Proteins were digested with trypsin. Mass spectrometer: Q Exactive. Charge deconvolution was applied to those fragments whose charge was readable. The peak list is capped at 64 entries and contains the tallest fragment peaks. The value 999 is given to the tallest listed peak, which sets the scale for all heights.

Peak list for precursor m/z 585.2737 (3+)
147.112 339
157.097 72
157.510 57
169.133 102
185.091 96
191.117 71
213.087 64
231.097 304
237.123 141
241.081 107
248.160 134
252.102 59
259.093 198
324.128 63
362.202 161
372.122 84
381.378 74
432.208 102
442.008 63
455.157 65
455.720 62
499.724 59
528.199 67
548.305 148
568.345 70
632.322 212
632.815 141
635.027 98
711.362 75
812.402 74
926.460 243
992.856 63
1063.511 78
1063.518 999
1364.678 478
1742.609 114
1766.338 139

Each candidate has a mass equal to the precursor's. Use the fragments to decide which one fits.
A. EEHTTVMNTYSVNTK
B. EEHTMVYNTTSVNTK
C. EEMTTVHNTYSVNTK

C (EEMTTVHNTYSVNTK). Counting the matched b and y ions gives 8 for A, 5 for B and 11 for C.

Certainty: 99%
Identified fragments:
ion	m/z
y9	1063.52
y12	1364.68
y1	147.11
a2	231.10
y8	926.46
y11^2	632.32
b2	259.09
y3	362.20
y5	548.31
y2	248.16
b2-H2O	241.08
b3-H2O	372.12
y6	711.36
y7	812.40